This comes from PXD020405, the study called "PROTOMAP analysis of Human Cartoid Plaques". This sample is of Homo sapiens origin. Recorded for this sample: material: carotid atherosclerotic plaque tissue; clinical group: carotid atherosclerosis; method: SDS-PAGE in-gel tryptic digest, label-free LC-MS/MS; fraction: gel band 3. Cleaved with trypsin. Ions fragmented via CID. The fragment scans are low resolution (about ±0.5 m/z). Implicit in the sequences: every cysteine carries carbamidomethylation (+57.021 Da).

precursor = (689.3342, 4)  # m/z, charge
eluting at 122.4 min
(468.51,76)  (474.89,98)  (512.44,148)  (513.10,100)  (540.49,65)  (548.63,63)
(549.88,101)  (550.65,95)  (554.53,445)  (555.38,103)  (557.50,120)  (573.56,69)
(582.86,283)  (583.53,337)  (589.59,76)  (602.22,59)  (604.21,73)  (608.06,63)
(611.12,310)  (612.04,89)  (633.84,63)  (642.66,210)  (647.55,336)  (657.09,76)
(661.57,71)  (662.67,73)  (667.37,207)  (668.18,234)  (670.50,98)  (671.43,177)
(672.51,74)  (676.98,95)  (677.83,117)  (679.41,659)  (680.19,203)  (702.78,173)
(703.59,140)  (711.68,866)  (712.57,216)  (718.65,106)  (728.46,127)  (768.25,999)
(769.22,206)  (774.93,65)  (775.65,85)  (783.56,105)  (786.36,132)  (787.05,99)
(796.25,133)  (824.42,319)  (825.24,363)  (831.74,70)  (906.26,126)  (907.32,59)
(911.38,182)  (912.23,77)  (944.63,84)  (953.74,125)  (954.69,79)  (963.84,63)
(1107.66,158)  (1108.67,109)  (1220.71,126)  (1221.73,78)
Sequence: VSVLCQE[Methyl]NYLIQEGEEITCKDGR [30%]
Measured neutral mass: 2753.308 Da
Peak labels:
* 512.44 = y_13³⁺
* 554.53 = y_9²⁺ or b_9²⁺
* 582.86 = y_10²⁺
* 647.55 = y_11²⁺
* 667.37 = b_11²⁺
* 711.68 = y_12²⁺
* 768.25 = y_13²⁺
* 786.36 = y_19³⁺
* 787.05 = b_13-H2O²⁺
* 796.25 = b_13²⁺
* 824.42 = y_14²⁺ or b_14²⁺
* 906.26 = y_15²⁺
* 944.63 = b_8 or b_16-H2O²⁺
* 953.74 = b_16²⁺
* 1107.66 = y_9 or b_9
* 1220.71 = b_10
* 1221.73 = b_10 M+1